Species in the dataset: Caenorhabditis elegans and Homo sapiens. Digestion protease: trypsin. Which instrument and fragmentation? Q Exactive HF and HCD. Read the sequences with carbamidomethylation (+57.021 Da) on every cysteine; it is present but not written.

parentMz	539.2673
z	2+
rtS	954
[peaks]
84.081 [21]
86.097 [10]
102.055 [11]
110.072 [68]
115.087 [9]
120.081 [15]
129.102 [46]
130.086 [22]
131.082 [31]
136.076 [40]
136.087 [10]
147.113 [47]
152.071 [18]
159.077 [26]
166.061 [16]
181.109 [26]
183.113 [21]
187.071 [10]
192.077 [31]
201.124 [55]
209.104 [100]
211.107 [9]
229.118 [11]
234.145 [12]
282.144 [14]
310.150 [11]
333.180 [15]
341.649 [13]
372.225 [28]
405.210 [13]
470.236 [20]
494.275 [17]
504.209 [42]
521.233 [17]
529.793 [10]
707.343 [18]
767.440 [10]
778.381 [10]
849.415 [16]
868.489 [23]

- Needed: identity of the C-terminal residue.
  It is lysine (K).

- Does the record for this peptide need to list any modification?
  Yes. To be listed: oxidation on M6.

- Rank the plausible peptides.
  EVAASM[Oxidation]TPQK
ID confidence: 99%

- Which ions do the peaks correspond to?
  - imm. K-17, 84.081
- a1, 102.055
- y1-18, 129.102
- y1-17, 130.086
- y1, 147.113
- a2, 201.124
- b2-18, 211.107
- b2, 229.118
- b3-18, 282.144
- y3, 372.225
- y6, 707.343
- y7, 778.381
- y8, 849.415